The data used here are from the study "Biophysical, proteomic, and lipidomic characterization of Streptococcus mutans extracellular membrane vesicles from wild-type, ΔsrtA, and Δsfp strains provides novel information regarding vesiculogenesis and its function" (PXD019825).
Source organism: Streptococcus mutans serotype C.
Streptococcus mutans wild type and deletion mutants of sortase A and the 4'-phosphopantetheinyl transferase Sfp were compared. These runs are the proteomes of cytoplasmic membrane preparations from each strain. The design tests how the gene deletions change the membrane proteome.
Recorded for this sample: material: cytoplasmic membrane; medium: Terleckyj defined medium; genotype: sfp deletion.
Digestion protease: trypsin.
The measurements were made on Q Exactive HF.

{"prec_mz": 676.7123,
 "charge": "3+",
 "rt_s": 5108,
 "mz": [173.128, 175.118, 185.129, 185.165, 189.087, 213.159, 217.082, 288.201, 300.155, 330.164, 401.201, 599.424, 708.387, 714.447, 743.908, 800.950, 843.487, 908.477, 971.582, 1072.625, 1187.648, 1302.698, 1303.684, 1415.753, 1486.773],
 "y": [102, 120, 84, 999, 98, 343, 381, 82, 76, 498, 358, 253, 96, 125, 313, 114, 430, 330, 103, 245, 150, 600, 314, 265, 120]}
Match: VLSELAIDDTKEDVIVLR - 0.99
Modified residues: none; Molecular formula: C89H154N22O31; Calculated monoisotopic mass: 2027.1150 Da; Precursor mass error: +0.0 ppm; Explained intensity: 90%; Bond coverage: 12 of 17; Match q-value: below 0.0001; Species: Streptococcus mutans; Neutral mass: 2027.115 Da
Assigned peaks: 175.118 -> y1 | 185.129 -> internal LA | 185.165 -> a2 | 189.087 -> internal SE-CO | 213.159 -> b2 | 217.082 -> internal SE | 288.201 -> y2 | 300.155 -> internal AID | 330.164 -> internal LSE | 401.201 -> internal SELA | 599.424 -> y5 | 708.387 -> y12(2+) | 714.447 -> y6 | 743.908 -> y13(2+) | 843.487 -> y7 | 908.477 -> y16(2+) | 971.582 -> y8 | 1072.625 -> y9 | 1187.648 -> y10 | 1302.698 -> y11 | 1415.753 -> y12